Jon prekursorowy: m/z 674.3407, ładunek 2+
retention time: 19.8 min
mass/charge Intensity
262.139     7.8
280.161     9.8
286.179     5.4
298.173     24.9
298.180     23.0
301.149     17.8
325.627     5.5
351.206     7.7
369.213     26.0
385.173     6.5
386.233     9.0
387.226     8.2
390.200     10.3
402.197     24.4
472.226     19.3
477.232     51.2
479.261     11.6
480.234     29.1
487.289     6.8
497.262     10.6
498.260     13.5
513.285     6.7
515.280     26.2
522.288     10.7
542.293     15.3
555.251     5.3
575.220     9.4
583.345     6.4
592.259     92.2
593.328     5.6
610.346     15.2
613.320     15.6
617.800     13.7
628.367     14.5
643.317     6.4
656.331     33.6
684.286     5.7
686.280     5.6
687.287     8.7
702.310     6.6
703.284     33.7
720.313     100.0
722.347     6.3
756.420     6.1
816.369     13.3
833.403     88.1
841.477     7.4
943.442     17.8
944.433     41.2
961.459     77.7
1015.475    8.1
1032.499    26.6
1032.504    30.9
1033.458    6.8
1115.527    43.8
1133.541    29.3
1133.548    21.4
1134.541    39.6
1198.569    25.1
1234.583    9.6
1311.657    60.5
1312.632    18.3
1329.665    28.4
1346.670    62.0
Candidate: LTTAQIQDSQDK
Estimated confidence: almost certain, 99%
PTMs: none
Calculated monoisotopic mass: 1346.6678 Da
Bond coverage: 10 of 11
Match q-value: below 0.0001
Source protein: Two-component response regulator (CCNA_02783, A0A0H3CD37)
Species: Caulobacter vibrioides
Neutral mass: 1346.667 Da
Order not fixed by the main ion series: D11-K12
Fragment matches: 720.313 y6, 592.259 y5, 833.403 y7, 961.459 y8, 477.232 y4, 1115.527 y10-H2O, 944.433 y8-NH3, 1134.541 y10 isotope, 703.284 y6-NH3, 1133.541 y10, 1032.499 y9, 515.280 b5, 369.213 b4-H2O, 298.173 b3-H2O, 402.197 TTAQ internal, 472.226 y8-H2O++, 301.149 TAQ internal, 943.442 y8-H2O, 610.346 b6-H2O, 628.367 b6, 617.800 y11++, 498.260 b5-NH3, 816.369 y7-NH3, 497.262 b5-H2O, 390.200 y3, 1234.583 y11, 575.220 y5-NH3, 387.226 b4, 1015.475 y9-NH3, 262.139 y2, 487.289 a5, 702.310 y6-H2O, 756.420 b7

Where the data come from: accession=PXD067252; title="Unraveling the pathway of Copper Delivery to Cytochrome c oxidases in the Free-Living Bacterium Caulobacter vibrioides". This sample is of Caulobacter vibrioides NA1000 origin. Experimental condition: strain: NA1000; material: whole cells. Proteolysis: trypsin. Instrument used: timsTOF Pro.